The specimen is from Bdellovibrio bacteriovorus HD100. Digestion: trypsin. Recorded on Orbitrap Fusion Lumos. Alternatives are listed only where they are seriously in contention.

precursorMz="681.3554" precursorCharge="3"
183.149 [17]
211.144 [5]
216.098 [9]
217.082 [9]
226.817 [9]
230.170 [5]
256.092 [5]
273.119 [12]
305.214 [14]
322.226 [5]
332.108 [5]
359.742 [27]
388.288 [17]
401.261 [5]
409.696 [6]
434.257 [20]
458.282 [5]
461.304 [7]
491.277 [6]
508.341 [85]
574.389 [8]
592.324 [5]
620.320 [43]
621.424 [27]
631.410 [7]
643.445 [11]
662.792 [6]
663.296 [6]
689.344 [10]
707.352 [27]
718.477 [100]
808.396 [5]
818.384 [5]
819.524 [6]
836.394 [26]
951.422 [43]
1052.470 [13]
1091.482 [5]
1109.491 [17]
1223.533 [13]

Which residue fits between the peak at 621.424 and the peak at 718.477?
Here the gap is 97.053, a match for proline (P) with its residue mass of 97.053.

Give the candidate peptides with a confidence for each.
#1 (tmtpro)-EGESEDTGNTPIK(tmtpro)G	99%

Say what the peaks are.
m/z 508.341: y(2)
m/z 621.424: y(3)
m/z 718.477: y(4)
m/z 359.742: y(4)(2+)
m/z 819.524: y(5)
m/z 434.257: b(1)
m/z 491.277: b(2)
m/z 620.320: b(3)
m/z 707.352: b(4)
m/z 836.394: b(5)
m/z 951.422: b(6)
m/z 1052.470: b(7)
m/z 1109.491: b(8)
m/z 1223.533: b(9)
m/z 401.261: y(5)-18(2+)
m/z 458.282: y(6)-18(2+)
m/z 689.344: b(4)-18
m/z 818.384: b(5)-18
m/z 1091.482: b(8)-18
m/z 592.324: a(3)
m/z 808.396: a(5)
m/z 183.149: internal PI-28
m/z 211.144: internal PI
m/z 216.098: internal NT
m/z 217.082: internal ES
m/z 273.119: internal TGN
m/z 332.108: internal SED
m/z 643.445: internal PIK(tmtpro)
m/z 305.214: whole tag

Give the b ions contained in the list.
b1, b2, b3, b4, b5, b6, b7, b8 and b9.